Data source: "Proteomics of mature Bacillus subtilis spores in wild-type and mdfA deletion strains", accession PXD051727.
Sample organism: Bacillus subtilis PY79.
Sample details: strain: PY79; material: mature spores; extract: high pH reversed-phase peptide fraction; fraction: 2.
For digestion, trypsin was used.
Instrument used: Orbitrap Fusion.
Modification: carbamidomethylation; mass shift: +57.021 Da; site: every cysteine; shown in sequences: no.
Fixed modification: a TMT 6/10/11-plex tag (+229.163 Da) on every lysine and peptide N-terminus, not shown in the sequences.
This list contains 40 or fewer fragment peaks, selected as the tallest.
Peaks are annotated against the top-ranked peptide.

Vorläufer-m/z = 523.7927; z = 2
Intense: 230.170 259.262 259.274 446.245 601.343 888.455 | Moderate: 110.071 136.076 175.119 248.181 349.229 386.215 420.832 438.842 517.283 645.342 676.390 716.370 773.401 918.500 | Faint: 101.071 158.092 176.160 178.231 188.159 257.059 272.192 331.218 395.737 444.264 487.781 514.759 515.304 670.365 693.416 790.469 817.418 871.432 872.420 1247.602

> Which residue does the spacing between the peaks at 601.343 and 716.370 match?
The spacing of 115.027 matches asparagine (N) with deamidation, whose residue mass is 115.027.

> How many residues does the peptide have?
7 residues long.

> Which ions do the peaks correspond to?
- 175.119: y1+ +R
- 601.343: y5+
- 716.370: y6+ +N(deam)
- 331.218: b1+ +T
- 446.245: b2+ +N(deam)
- 517.283: b3+ +A
- 645.342: b4+ +Q
- 773.401: b5+ +Q
- 158.092: y1-NH3+
- 101.071: Q immonium
- 230.170: intact tag

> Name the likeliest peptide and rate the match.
{"TN(deam)AQQVR": "99%"}

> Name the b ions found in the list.
b1, b2, b3, b4 and b5.